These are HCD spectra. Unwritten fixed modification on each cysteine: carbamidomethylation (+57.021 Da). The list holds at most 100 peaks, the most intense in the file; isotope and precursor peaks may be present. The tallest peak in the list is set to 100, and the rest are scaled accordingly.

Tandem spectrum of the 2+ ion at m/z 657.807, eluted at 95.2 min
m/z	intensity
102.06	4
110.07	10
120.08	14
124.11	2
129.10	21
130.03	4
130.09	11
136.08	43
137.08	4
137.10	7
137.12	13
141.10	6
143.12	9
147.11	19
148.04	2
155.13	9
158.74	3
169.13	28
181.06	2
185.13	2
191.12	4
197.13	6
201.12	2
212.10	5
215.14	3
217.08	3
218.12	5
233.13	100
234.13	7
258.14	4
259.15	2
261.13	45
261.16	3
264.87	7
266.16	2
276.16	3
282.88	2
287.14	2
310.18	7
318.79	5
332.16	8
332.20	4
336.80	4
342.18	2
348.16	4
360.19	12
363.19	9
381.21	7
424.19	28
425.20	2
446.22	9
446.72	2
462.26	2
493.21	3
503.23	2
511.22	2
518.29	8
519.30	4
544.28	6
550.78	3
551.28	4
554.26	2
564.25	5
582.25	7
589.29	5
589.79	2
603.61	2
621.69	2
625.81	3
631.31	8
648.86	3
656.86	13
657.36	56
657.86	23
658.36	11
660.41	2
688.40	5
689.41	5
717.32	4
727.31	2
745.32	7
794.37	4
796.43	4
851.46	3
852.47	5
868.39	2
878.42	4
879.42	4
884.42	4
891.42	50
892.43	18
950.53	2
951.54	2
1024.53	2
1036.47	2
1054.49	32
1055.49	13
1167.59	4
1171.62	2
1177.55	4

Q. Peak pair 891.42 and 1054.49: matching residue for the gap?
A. Observed difference: 163.07. Matching residue: tyrosine (Y). Residue mass: 163.06.

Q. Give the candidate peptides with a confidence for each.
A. M[Oxidation]IYPYSYAYK, 99%

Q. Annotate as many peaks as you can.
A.
y1-H2O 129.10
y1-NH3 130.09
Imm-Y 136.08
Imm-Y isotope 137.08
y1 147.11
b2-CH4SO 197.13
a2 233.13
a2 isotope 234.13
b2 261.13
y2 310.18
internal PYS 348.16
b3-CH4SO 360.19
y3 381.21
b3 424.19
b3 isotope 425.20
y7++ 446.22
y7++ isotope 446.72
b4-H2O 503.23
internal YPYS 511.22
y4 544.28
internal PYSYA 582.25
precursor-CH4SO++ 625.81
y5 631.31
internal PYSYAY 745.32
y6 794.37
y7 891.42
y7 isotope 892.43
y8-H2O 1036.47
y8 1054.49
y8 isotope 1055.49

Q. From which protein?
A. Carboxypeptidase B (CPB1, P15086), residues 310 to 319.

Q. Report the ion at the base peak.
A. m/z: 233.13 | Ion: a2 | Description: the first 2 residues (MI), charge 1+, minus CO